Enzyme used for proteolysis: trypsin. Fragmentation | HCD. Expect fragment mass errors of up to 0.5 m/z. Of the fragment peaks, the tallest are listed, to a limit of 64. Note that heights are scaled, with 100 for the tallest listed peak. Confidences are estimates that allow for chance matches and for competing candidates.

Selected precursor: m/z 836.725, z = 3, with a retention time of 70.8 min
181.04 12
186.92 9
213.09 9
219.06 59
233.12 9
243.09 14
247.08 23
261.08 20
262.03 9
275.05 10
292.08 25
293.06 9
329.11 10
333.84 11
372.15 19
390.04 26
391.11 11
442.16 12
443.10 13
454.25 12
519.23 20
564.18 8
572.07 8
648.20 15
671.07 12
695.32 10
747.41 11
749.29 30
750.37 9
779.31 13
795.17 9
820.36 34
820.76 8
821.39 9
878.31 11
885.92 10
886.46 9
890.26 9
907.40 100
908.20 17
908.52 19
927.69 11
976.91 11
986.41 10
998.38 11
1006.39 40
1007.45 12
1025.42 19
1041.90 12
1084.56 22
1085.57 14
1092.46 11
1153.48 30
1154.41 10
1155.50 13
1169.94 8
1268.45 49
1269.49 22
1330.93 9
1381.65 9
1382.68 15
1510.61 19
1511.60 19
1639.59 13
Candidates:
1) VFYQAEMEELDFVSATEESRK	99%
PTMs: none
Monoisotopic mass: 2507.1526 Da
Share of listed intensity explained: 59%
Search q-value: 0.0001
Measured neutral mass: 2507.153 Da
Order taken from the database: V1-F2, Y3-E6, S19-K21
Peak assignments: 219.06 -> a2, 247.08 -> b2, 372.15 -> y3-H2O, 390.04 -> y3, 454.25 -> y8 2+, 519.23 -> y4, 648.20 -> y5, 749.29 -> y6, 750.37 -> y6 isotope, 820.36 -> y7, 820.76 -> y14 2+, 885.92 -> y15 2+, 907.40 -> y8, 908.20 -> y8 isotope, 976.91 -> y17-H2O 2+, 986.41 -> y17 2+ or b17-H2O 2+, 998.38 -> b8, 1006.39 -> y9, 1007.45 -> y9 isotope, 1153.48 -> y10, 1154.41 -> y10 isotope, 1268.45 -> y11, 1269.49 -> y11 isotope, 1381.65 -> y12, 1510.61 -> y13, 1511.60 -> y13 isotope, 1639.59 -> y14